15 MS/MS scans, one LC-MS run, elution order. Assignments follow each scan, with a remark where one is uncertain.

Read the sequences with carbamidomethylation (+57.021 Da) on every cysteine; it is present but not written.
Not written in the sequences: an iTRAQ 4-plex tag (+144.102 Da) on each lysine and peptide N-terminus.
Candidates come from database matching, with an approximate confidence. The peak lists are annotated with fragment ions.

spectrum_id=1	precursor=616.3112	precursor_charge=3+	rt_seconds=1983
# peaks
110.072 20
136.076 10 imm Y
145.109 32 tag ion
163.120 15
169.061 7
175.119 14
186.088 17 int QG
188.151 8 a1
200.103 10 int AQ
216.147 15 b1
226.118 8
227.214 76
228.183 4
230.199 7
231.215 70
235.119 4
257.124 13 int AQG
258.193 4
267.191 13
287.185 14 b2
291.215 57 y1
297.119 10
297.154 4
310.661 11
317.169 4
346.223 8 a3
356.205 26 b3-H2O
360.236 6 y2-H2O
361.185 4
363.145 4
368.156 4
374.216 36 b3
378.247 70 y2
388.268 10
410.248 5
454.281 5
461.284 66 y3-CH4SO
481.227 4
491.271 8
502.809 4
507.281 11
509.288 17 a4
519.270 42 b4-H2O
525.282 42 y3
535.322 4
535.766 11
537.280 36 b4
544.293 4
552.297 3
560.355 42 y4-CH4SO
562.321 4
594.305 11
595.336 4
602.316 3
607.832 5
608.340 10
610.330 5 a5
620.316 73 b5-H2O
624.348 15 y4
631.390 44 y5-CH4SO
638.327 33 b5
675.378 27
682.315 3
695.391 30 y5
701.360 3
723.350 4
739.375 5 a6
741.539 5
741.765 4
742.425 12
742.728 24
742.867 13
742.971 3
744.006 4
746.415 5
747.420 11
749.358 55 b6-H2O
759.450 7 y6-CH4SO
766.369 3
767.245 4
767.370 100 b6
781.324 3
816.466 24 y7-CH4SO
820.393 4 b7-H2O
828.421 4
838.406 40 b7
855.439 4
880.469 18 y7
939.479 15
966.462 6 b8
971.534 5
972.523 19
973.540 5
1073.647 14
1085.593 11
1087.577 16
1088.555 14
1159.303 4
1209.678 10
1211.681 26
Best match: AASYTEAQGQAVM[Oxidation]SK isolated at M+1
Confidence: almost certain
Not ruled out: none
Molecular formula: C72[13C]6H128N20[15N]2O27S
Theoretical neutral mass: 1844.9182 Da
Explained intensity: 61%

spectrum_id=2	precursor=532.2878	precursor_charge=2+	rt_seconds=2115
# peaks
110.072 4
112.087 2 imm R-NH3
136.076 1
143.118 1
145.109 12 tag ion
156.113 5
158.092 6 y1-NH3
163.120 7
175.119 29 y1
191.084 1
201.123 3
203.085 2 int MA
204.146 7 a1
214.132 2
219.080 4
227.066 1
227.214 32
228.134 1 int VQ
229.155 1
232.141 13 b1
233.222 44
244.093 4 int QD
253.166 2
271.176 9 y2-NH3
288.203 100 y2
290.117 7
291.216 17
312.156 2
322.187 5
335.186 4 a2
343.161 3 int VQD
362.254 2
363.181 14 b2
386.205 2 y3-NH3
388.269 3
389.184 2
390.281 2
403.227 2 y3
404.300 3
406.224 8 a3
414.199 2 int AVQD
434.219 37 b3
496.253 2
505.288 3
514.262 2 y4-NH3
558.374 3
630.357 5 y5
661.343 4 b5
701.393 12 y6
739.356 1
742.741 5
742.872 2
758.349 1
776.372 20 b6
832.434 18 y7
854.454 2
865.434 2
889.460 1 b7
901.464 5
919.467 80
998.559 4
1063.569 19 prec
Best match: SMAVQDIR
Confidence: almost certain
Not ruled out: none
Molecular formula: C41[13C]3H78N13[15N]O14S
Theoretical neutral mass: 1062.5614 Da
Explained intensity: 56%
Specificity: one end was not made by the enzyme

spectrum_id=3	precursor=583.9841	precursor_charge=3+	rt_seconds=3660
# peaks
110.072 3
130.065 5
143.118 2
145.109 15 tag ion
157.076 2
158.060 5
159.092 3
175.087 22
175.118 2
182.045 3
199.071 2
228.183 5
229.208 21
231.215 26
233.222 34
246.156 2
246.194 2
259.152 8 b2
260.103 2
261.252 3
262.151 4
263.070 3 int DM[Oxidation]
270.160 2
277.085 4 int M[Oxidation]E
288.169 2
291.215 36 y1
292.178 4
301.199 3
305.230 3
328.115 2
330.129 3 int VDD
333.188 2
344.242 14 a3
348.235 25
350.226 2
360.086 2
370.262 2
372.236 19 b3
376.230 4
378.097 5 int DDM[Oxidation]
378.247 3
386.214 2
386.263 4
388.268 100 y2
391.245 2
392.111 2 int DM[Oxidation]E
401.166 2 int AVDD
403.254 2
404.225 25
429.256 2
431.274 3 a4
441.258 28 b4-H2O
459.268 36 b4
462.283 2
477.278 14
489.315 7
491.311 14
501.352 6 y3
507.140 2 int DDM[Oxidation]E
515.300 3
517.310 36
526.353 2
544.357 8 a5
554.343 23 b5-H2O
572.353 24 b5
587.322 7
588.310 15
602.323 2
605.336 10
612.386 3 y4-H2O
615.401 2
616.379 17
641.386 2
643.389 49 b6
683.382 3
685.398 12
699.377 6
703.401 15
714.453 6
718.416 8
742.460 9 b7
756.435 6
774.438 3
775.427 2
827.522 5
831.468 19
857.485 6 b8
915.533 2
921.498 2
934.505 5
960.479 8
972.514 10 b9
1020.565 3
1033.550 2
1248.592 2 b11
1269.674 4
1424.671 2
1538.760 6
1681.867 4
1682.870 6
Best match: GGISIAVDDM[Oxidation]EIPK isolated at M+1
Confidence: almost certain
Not ruled out: none
Molecular formula: C70[13C]6H129N17[15N]2O25S
Theoretical neutral mass: 1747.9270 Da
Explained intensity: 45%

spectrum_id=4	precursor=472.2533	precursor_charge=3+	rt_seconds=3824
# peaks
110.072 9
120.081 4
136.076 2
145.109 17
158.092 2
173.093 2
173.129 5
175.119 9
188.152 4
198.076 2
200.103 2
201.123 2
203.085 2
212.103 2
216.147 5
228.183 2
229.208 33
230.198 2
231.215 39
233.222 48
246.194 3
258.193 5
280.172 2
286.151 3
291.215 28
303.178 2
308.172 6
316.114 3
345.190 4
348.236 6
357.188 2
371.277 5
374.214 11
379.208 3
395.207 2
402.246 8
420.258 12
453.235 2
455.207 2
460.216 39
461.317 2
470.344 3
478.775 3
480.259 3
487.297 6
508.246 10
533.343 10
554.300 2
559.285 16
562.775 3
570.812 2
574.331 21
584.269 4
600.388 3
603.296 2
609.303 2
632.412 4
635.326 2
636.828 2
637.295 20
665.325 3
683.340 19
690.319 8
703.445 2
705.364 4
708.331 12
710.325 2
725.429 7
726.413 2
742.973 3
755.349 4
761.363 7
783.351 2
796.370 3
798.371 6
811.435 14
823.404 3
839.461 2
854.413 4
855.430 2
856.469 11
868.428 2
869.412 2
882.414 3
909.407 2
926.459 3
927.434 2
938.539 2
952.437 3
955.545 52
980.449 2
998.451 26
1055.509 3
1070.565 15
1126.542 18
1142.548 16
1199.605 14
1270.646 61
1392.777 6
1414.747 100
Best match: no peptide assigned

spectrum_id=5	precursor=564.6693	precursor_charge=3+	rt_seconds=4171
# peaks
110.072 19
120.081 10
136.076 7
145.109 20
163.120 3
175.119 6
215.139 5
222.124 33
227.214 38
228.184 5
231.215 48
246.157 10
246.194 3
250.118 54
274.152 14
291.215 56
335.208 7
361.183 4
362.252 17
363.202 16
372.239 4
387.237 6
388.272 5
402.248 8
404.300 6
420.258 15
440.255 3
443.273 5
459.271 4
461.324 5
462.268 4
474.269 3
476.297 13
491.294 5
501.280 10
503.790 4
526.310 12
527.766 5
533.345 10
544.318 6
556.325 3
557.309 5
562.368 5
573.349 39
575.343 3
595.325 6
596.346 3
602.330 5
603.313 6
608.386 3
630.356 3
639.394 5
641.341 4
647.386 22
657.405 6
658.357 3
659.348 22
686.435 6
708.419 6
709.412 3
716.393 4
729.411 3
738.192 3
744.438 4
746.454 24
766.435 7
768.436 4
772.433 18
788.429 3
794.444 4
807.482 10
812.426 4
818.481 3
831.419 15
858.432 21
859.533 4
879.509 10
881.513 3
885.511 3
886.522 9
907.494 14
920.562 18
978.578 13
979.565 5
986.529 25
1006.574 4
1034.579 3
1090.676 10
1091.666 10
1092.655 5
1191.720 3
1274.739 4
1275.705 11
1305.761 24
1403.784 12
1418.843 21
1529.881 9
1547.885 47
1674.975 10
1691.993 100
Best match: no confident match

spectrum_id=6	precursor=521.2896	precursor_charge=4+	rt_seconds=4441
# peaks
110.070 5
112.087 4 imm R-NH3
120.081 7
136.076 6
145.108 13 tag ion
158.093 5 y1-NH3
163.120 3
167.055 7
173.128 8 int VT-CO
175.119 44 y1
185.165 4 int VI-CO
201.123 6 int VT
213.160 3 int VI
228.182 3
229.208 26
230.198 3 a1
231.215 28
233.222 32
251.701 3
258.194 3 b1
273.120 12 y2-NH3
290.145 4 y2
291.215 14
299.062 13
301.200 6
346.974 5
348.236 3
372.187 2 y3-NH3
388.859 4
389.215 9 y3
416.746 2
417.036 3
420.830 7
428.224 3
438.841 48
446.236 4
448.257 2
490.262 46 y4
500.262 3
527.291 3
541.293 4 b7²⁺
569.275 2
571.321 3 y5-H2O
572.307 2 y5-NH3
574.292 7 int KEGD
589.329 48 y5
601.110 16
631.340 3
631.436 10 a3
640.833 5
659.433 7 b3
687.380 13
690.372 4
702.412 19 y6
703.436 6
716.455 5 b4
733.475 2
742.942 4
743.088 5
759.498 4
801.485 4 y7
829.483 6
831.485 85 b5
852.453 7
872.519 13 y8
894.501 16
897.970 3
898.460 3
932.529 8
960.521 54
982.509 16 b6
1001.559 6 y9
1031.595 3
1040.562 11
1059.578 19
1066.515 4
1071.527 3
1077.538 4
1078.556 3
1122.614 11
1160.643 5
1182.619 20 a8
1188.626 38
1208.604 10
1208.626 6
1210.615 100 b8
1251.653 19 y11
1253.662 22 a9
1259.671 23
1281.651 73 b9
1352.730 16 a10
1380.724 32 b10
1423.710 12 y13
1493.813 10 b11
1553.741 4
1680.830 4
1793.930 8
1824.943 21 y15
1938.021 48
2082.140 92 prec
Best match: LKEGDEVEAVIVTVDR plus a sodium ion in place of a proton (+21.982 Da), site not determined
Confidence: highly likely
Not ruled out: none

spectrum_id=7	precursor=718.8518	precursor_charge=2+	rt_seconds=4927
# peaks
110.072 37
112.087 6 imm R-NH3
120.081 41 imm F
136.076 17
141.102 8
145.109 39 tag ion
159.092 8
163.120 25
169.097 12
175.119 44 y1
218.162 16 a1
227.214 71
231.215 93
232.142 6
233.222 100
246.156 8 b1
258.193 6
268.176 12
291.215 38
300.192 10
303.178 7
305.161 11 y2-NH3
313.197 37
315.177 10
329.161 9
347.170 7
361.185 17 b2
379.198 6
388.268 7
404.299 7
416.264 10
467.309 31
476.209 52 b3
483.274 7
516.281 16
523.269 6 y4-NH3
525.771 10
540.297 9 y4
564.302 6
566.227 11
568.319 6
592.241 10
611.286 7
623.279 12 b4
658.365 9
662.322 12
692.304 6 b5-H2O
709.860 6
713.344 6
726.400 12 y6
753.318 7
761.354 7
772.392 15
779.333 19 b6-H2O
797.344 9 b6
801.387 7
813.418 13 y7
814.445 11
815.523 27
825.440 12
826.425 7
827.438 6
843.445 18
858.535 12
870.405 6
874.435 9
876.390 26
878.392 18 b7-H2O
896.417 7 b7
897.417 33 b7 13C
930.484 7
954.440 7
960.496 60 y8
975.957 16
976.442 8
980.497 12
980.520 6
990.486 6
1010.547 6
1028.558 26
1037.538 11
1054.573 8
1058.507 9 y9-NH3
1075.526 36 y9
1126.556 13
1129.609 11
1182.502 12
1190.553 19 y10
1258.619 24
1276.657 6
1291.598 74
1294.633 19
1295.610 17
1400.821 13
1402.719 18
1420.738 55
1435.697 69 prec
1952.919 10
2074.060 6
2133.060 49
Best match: TDDFSSVFAFR isolated at M+1
Confidence: almost certain
Not ruled out: none
Molecular formula: C63[13C]3H94N15[15N]O20
Theoretical neutral mass: 1434.6901 Da
Explained intensity: 31%

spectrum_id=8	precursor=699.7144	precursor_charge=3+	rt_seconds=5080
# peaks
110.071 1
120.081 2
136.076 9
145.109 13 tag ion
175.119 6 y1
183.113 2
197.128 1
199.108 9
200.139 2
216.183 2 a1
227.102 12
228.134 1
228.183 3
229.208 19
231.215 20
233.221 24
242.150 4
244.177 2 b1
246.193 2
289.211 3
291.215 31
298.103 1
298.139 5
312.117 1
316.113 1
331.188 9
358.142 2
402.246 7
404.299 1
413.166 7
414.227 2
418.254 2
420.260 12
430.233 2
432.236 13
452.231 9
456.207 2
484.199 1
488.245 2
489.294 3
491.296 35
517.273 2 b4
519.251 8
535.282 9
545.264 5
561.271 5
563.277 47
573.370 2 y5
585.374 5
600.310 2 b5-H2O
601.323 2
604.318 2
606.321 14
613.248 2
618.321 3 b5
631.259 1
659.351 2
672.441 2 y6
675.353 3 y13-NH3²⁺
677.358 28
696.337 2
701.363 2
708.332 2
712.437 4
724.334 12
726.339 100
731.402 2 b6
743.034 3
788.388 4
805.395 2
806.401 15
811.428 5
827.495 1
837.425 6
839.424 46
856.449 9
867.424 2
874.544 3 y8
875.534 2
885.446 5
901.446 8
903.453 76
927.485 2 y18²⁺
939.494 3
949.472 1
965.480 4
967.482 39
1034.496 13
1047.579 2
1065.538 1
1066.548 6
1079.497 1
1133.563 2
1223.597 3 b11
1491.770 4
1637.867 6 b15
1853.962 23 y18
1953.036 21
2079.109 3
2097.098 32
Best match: VSEGTLLNAGDTTVLATIR + a sodium ion in place of a proton (+21.982 Da) (site open)
Confidence: about even
Not ruled out: none

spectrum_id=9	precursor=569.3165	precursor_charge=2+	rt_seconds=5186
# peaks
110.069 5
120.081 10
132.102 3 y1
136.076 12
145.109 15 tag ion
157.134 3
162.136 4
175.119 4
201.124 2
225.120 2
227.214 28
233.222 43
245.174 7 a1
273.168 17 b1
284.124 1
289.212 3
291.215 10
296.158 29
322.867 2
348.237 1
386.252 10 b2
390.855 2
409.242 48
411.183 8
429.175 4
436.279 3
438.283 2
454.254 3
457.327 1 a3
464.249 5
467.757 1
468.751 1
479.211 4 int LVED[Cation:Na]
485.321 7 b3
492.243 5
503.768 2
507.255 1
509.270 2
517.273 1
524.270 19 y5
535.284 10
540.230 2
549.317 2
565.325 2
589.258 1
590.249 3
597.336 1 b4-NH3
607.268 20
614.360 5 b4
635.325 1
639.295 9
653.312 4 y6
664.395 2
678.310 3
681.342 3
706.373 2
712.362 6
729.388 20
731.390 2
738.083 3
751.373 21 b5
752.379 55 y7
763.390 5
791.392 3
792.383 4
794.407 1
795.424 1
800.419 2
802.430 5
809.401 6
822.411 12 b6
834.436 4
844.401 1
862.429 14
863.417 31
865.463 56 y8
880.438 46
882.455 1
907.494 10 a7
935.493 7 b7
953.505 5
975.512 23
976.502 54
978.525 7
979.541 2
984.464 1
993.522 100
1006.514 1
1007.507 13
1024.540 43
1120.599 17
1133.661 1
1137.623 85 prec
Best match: QLVEDALAL + a sodium ion in place of a proton (+21.982 Da) (site open)
Confidence: highly likely
Not ruled out: none

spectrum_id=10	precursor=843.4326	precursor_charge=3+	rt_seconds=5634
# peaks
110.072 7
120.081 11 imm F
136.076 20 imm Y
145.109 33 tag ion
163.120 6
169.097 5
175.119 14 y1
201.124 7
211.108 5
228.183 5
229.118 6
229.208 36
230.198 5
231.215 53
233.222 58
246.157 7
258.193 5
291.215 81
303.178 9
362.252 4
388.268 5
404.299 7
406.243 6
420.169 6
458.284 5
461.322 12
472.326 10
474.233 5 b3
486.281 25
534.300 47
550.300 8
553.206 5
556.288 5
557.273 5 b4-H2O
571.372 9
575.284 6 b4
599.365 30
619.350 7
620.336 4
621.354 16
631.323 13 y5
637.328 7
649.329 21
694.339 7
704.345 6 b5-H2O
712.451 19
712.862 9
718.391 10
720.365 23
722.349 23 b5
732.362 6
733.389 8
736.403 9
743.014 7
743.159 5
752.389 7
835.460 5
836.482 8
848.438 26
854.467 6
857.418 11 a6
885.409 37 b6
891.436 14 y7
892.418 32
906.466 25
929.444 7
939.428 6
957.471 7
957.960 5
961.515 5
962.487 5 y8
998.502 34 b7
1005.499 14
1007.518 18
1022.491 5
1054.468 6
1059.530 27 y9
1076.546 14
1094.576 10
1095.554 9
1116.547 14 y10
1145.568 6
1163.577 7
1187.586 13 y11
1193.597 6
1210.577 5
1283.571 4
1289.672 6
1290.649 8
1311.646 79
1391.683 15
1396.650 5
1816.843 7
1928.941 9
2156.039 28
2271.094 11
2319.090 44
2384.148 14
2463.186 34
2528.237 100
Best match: VDDTFYIIGTAAGPAPYPEMVR isolated at M+1
Confidence: almost certain
Not ruled out: none
Molecular formula: C113[13C]3H175N26[15N]O34S
Theoretical neutral mass: 2526.2586 Da
Explained intensity: 19%

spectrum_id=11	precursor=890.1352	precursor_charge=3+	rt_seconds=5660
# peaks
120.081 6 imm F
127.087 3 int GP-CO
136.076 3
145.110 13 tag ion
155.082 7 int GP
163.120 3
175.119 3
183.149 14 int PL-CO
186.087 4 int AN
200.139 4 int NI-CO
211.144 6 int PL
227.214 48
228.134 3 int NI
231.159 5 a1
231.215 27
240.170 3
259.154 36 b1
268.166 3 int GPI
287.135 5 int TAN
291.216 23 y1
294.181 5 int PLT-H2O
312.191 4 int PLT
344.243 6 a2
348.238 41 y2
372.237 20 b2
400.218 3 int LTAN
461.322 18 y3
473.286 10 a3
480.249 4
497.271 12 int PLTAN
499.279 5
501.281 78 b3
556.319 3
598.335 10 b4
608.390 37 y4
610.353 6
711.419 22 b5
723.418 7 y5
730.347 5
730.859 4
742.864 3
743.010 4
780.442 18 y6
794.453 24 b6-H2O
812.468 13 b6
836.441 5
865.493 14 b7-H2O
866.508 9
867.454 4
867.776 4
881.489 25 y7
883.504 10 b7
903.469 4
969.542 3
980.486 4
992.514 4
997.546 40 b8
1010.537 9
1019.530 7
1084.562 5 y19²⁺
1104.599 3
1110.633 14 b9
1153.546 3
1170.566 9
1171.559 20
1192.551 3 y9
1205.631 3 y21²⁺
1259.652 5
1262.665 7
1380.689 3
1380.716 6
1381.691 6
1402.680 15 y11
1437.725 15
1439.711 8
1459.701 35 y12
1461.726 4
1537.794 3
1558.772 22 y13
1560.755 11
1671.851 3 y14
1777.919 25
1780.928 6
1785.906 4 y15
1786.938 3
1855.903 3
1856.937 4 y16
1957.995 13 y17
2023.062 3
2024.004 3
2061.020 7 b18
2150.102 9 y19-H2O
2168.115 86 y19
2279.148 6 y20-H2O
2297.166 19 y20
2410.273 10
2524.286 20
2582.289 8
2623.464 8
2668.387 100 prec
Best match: NIEPLTANIVGPICETGDFLGK + a sodium ion in place of a proton (+21.982 Da) (site open)
Confidence: highly likely
Not ruled out: none

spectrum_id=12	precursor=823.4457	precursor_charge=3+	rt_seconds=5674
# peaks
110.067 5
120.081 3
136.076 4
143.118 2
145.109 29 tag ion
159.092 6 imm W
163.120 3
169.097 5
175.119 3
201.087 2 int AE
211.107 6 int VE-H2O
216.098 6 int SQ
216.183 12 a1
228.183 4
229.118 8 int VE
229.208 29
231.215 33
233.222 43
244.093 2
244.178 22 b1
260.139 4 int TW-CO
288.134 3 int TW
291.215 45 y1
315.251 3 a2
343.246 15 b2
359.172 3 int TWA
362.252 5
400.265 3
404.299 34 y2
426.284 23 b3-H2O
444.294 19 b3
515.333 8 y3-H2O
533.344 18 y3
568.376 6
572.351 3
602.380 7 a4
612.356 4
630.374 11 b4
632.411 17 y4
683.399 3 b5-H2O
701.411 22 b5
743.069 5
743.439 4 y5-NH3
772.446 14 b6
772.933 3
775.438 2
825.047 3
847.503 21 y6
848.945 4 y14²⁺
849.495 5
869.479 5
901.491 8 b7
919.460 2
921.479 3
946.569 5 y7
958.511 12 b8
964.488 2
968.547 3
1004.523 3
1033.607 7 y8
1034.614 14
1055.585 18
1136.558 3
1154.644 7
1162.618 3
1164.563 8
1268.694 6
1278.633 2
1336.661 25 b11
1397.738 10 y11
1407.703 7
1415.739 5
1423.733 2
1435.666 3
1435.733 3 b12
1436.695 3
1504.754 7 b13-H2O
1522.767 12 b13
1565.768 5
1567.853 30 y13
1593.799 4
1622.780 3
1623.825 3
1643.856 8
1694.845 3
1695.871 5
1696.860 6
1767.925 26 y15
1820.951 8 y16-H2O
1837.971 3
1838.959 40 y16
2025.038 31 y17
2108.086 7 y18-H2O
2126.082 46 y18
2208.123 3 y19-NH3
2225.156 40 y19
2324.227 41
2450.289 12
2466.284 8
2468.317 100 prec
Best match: VVTWAAEGLENVSVSQVELK and a sodium ion in place of a proton (+21.982 Da), position not fixed by the fragments
Confidence: highly likely
Not ruled out: none

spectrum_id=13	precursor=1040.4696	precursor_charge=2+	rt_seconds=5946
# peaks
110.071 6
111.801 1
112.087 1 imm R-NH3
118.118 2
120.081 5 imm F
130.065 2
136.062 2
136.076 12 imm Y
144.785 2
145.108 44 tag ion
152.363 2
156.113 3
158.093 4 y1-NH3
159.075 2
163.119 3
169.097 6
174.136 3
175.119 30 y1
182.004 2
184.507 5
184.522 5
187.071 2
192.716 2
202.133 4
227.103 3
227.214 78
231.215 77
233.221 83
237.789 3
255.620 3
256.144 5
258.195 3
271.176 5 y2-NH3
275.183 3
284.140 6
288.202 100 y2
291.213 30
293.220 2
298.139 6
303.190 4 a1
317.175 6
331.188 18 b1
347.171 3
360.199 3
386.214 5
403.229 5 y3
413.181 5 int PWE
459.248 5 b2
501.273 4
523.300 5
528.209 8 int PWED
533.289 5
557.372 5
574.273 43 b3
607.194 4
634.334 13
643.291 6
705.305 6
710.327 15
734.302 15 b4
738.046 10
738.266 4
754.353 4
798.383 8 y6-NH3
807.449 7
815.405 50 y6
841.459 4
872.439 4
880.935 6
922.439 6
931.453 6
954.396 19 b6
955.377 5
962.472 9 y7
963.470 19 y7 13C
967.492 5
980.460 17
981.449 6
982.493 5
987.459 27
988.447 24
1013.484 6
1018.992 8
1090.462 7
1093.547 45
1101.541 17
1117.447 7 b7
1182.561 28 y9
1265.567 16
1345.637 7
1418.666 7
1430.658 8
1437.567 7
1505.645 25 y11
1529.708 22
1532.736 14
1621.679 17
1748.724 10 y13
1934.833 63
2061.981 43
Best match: WQDCYGYFPWEDLR isolated at M+1
Confidence: almost certain
Not ruled out: none
Molecular formula: C95[13C]3H127N22[15N]O26S
Theoretical neutral mass: 2077.9114 Da
Explained intensity: 36%

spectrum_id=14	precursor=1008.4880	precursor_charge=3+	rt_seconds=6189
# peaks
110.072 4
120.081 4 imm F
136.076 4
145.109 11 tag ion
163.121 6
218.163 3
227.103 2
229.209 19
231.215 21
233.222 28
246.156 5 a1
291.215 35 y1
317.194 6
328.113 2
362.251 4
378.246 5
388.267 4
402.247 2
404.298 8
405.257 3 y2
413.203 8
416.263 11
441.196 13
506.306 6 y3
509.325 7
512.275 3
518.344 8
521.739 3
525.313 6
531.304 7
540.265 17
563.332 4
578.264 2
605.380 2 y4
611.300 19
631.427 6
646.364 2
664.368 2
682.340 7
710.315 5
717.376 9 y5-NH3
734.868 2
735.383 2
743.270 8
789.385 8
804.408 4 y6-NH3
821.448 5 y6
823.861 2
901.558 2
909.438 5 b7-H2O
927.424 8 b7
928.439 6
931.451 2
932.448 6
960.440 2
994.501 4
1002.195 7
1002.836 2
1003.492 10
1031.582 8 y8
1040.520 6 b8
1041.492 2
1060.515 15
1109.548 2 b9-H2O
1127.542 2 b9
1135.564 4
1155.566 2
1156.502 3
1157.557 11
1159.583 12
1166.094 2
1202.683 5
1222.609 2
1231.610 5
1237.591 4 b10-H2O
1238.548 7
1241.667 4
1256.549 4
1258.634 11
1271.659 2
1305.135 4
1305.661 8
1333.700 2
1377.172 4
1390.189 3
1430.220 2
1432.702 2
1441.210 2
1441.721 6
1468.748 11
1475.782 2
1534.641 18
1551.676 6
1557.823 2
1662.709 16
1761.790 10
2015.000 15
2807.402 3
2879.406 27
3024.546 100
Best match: EFFGSSQLSQFMDQTN[Deamidated]PLSEVTNK
Confidence: about even
Not ruled out: EFFGSSQLSQFMDQ[Deamidated]TNPLSEVTNK [less likely]; EFFGSSQLSQFMDQTNPLSEVTNK isolated at M+1 [less likely]
Either deamidation, or the instrument picked a heavier isotope.

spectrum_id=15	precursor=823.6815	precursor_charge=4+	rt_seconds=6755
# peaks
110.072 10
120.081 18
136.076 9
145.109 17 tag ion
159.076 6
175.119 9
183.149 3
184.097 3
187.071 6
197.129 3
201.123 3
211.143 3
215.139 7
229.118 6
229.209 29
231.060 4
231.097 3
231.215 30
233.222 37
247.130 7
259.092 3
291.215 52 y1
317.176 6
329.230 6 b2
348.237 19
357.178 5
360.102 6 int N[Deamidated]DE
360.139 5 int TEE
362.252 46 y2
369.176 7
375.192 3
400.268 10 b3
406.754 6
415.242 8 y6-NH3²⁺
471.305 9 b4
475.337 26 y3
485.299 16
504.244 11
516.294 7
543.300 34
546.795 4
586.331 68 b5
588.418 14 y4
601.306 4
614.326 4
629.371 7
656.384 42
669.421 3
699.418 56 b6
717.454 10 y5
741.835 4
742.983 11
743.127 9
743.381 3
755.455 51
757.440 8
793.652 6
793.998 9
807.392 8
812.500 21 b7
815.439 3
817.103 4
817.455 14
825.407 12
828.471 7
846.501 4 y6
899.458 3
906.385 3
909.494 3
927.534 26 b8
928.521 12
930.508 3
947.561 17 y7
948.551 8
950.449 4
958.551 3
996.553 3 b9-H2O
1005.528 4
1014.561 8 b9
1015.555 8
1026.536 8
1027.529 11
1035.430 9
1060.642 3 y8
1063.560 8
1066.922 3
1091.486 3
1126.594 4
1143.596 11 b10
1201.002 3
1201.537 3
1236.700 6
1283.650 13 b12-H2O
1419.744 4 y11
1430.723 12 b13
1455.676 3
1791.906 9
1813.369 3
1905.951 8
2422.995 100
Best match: ALAADLIDSETGEVLASAN[Deamidated]DEITEELLAK isolated at M+1
Confidence: more likely than not
Not ruled out: ALAADLIDSETGEVLASANDEITEELLAK isolated at M+2 [less likely]
Either deamidation, or the instrument picked a heavier isotope.

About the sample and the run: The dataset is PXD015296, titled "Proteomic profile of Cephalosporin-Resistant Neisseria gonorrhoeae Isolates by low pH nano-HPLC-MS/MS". Derived from Neisseria gonorrhoeae. The study compares the whole-cell proteomes of three extended-spectrum cephalosporin-resistant Neisseria gonorrhoeae clinical isolates with the susceptible reference strain ATCC 49226 to explore resistance mechanisms. All four strains were labelled with iTRAQ 4plex, mixed, and fractionated by high-pH reversed-phase chromatography before low-pH nano-LC-MS/MS. Digestion was done with trypsin. Tandem mass spectra were obtained on Q Exactive.